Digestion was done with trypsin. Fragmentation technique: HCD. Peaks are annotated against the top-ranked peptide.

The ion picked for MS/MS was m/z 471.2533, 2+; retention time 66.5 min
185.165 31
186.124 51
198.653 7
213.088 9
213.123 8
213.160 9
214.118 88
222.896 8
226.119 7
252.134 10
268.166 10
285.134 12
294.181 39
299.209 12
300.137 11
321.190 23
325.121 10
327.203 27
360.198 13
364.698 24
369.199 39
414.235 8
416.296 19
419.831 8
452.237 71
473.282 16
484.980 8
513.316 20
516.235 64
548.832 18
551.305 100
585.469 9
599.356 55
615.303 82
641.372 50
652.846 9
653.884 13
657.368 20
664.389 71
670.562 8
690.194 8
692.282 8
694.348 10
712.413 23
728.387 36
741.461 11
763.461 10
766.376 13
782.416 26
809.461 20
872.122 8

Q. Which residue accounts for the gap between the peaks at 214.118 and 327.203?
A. Between the peaks lies a gap of 113.085, matching leucine or isoleucine (L/I), for which the residue mass is 113.084.

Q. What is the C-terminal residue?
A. Arginine (R).

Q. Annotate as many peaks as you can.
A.
- a3+, 186.124
- b3+, 214.118
- a4+, 299.209
- b4+, 327.203
- LVM[+15.9949] internal, 360.198
- y6++, 364.698
- y3+, 369.199
- y7++, 414.235
- y4-CH4SO+, 452.237
- y4+, 516.235
- y5-CH4SO+, 551.305
- y5+, 615.303
- y6-CH4SO+, 664.389
- y6+, 728.387
- y7-CH4SO+, 763.461

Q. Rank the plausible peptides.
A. GGVLVM[+15.9949]GHR
Certainty: 99%